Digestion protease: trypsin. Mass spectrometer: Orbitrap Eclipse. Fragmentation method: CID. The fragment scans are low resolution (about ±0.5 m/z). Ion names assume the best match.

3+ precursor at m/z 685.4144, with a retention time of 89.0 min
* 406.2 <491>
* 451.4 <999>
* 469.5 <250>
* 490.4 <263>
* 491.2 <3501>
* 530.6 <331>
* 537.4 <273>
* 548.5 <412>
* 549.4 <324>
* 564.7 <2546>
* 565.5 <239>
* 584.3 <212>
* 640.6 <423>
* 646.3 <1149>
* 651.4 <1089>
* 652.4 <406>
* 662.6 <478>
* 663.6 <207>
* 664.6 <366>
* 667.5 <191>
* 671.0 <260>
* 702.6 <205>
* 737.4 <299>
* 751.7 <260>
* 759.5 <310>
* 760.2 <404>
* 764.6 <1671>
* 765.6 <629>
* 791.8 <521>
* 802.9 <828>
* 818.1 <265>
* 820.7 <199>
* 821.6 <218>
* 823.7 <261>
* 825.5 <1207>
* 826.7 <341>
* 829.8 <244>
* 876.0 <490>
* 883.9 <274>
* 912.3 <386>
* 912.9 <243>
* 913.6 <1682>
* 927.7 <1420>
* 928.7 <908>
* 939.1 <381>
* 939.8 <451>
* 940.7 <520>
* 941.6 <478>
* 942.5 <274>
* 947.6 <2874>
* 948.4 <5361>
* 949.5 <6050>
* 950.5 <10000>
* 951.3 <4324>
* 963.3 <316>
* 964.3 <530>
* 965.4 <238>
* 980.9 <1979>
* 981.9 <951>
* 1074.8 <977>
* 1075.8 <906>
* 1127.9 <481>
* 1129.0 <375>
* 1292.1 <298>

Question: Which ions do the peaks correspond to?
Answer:
  451.4 y1 +K[+304.2071]
  883.9 y2 +K[+304.2071]
  980.9 y3 +P
  491.2 y3^2
  1127.9 y4 +F
  564.7 y4^2
  646.3 y5^2 +Y
  702.6 y6^2 +I
  759.5 y7^2 +N
  825.5 y8^2 +M
  537.4 b2 +[+304.2071]-TM
  651.4 b3 +N
  764.6 b4 +I
  927.7 b5 +Y
  1074.8 b6 +F
  802.9 b8^2 +PK[+304.2071]
  652.4 b3 13C
  765.6 b4 13C
  928.7 b5 13C
  981.9 y3 13C
  1129.0 y4 13C

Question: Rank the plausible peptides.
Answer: [+304.2071]-TMNIYFPK[+304.2071]K[+304.2071]
Confidence in the match: very high, 99%

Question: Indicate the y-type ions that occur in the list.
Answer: y1, y2, y3, y4, y5, y6, y7 and y8.